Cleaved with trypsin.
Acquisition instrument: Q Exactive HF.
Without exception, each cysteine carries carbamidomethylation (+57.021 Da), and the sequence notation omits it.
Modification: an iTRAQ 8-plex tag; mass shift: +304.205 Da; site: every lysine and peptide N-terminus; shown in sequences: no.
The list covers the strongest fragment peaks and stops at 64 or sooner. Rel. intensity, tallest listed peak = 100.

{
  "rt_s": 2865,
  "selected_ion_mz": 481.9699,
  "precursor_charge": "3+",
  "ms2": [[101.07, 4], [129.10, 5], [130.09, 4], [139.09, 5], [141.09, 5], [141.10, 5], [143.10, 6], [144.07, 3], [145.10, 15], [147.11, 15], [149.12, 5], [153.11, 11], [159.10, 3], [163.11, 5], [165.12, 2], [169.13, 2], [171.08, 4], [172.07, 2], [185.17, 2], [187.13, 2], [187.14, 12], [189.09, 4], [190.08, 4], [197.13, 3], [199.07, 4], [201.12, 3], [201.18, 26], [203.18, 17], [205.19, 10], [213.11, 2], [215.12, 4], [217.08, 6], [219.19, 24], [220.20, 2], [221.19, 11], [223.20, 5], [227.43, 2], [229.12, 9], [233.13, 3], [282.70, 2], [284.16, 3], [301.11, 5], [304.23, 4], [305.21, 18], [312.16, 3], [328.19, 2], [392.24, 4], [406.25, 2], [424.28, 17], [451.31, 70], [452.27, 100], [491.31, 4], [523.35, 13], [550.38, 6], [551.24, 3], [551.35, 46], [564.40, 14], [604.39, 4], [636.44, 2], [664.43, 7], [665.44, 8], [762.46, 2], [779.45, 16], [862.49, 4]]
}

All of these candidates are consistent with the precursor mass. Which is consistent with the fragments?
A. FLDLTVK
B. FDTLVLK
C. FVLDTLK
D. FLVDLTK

Select C (FVLDTLK).

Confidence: 99%
What each peak is: 189.09: internal-DT-CO, 201.12: internal-LD-CO, 217.08: internal-DT, 229.12: internal-LD, 282.70: y2++, 305.21: tag ion, 424.28: a1, 451.31: y1, 452.27: b1, 523.35: a2, 551.35: b2, 564.40: y2, 636.44: a3, 664.43: b3, 665.44: y3, 762.46: y4-H2O, 779.45: b4, 862.49: b5-H2O